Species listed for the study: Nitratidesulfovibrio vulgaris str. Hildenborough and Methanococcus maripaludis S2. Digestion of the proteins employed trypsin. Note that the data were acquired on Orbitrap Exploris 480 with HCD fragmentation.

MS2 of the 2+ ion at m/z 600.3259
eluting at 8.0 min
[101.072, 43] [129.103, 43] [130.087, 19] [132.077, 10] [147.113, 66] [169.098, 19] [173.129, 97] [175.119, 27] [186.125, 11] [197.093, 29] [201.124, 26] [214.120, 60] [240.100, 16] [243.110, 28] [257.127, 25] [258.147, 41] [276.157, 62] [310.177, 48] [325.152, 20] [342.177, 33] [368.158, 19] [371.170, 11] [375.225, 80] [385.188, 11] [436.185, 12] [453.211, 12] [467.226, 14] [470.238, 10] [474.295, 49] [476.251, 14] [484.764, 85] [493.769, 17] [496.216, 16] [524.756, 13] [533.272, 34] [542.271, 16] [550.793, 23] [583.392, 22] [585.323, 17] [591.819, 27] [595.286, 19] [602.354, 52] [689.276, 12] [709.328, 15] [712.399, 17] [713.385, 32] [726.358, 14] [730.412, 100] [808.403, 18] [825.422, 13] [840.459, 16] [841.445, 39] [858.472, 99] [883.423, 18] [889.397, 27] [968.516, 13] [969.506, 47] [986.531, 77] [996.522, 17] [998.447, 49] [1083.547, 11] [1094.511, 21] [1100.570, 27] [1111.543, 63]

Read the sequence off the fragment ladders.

The precursor ion at m/z 600.3259 carries charge 2+, so its neutral mass is 1198.637 Da.

y ladder from the C-terminus, baseline water + proton = 19.018:
y1 147.113: +128.095 = K
y2 276.157: +129.044 = E
y3 375.225: +99.068 = V
y4 474.295: +99.070 = V
y5 602.354: +128.059 = Q
y6 730.412: +128.058 = Q
y7 858.472: +128.060 = Q
y8 986.531: +128.059 = Q
y9 1100.570: +114.039 = N
Beyond the last y ion, up to the whole peptide (MH+): 99.07 = V

b ladder (N-terminus first), start = proton (1.007):
b2 214.120: +213.113 = a gap that could be G + R, or N + V
b3 342.177: +128.057 = Q
b4 470.238: +128.061 = Q
b6 726.358: +256.120 = tentatively Q + Q
b7 825.422: +99.064 = V
From the last b ion to the whole peptide (MH+ - H2O): 356.21 = unidentified residues

Record: peptide VNQQQQVVEK, matched; mass 1198.631 Da, calculated.

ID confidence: 0.99
Fragment ions:
  101.072 imm Q
  129.103 y(1)-H2O
  130.087 y(1)-NH3
  147.113 y(1)
  186.125 a(2)
  197.093 b(2)-NH3
  214.120 b(2)
  243.110 int. NQ
  257.127 int. QQ
  258.147 y(2)-H2O
  276.157 y(2)
  325.152 b(3)-NH3
  342.177 b(3)
  371.170 int. NQQ
  375.225 y(3)
  385.188 int. QQQ
  453.211 b(4)-NH3
  470.238 b(4)
  474.295 y(4)
  484.764 y(8)-H2O++
  493.769 y(8)++
  550.793 y(9)++
  585.323 y(5)-NH3
  602.354 y(5)
  709.328 b(6)-NH3
  712.399 y(6)-H2O
  713.385 y(6)-NH3
  726.358 b(6)
  730.412 y(6)
  808.403 b(7)-NH3
  825.422 b(7)
  840.459 y(7)-H2O
  841.445 y(7)-NH3
  858.472 y(7)
  968.516 y(8)-H2O
  969.506 y(8)-NH3
  986.531 y(8)
  1083.547 y(9)-NH3
  1100.570 y(9)